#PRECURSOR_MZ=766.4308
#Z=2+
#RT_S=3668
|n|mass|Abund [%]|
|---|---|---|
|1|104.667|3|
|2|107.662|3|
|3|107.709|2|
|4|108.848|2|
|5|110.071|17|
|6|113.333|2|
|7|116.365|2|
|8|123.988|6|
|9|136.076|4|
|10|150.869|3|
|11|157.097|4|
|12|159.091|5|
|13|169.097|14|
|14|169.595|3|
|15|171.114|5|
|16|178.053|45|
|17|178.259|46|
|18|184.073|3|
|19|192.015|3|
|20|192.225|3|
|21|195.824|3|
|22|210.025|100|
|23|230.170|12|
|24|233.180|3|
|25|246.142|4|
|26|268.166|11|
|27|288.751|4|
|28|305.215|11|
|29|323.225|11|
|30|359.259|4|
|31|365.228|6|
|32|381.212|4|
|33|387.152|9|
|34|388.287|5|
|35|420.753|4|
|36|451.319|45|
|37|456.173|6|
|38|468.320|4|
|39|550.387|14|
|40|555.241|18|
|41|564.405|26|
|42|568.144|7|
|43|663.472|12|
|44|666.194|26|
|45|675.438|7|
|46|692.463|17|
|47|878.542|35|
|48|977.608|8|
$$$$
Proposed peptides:
  VGDDPAVWQLK(+304.21) (90%)
Modified residues: a TMTpro tag on K11
Elemental formula: C64[13C]7H111N15[15N]2O20
Precursor mass error: +6.8 ppm
Backbone bonds with an ion: 7 of 10
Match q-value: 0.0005
From protein: Talin-1 (Tln1, P26039)
Protein positions: 2105-2115
Taxon: Mus musculus
Annotation:
ion	m/z
y1	451.319
y4	878.542
y2	564.405
b6	555.241
y3	692.463
PAV internal	268.166
cleaved tag	305.215
b4	387.152
y5	977.608
y3-NH3	675.438
imm(W)	159.091
b2	157.097

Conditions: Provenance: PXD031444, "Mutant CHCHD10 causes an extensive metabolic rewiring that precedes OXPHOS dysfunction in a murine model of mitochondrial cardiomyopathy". organism=Mus musculus. Recorded for this sample: material: heart. The digestion used trypsin. Tandem mass spectra were obtained on Orbitrap Fusion Lumos by means of HCD fragmentation.